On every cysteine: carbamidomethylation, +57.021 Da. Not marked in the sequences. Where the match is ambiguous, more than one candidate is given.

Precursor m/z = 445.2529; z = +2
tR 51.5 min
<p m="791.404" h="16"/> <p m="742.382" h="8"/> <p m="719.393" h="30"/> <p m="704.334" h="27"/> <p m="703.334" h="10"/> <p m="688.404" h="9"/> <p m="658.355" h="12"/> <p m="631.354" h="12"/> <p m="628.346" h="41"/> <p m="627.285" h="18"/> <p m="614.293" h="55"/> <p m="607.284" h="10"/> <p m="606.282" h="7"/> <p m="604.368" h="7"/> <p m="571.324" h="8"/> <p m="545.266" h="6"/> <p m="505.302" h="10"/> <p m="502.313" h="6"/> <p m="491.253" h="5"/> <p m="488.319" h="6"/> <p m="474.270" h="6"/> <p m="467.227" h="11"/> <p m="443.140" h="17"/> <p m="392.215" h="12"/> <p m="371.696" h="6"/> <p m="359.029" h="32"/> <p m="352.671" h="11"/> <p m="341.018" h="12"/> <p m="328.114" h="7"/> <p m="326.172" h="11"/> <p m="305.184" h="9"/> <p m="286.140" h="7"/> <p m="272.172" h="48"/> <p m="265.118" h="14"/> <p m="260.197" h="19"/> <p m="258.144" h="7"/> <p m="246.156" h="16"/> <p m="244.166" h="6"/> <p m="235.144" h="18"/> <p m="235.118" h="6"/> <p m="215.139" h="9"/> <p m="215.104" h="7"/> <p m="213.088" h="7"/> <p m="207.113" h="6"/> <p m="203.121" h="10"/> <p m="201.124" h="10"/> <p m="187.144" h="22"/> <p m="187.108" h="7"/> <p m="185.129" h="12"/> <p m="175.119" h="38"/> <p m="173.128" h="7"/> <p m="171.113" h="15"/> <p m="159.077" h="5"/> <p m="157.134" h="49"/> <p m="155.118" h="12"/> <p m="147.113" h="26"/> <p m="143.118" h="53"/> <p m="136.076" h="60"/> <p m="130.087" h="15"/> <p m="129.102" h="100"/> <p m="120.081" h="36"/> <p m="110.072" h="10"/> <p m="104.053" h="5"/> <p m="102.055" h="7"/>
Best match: AVDVLSSAK, probability 99%
Modified residues: none
Elemental formula: C38H68N10O14
Bonds covered: 6 of 8
Neutral mass: 888.491 Da
Residues whose order the peaks leave open: A1-V2, S7-A8
Peaks accounted for:
147.113,y(1) +K
305.184,y(3) +SA
392.215,y(4) +S
505.302,y(5) +L
604.368,y(6) +V
719.393,y(7) +D
171.113,b(2) +AV
286.140,b(3) +D
129.102,y(1)-H2O
130.087,y(1)-NH3
201.124,y(2)-NH3
143.118,a(2)
258.144,a(3)
Probable co-eluting peptide: VYGPGLER (2+, m/z 445.74): y(1) 175.119, y(4) 474.270, y(5) 571.324, y(6) 628.346, y(7) 791.404

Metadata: The material is from Dreissena rostriformis bugensis. Proteins were cut into peptides with trypsin. Note that the instrument was Q Exactive HF-X.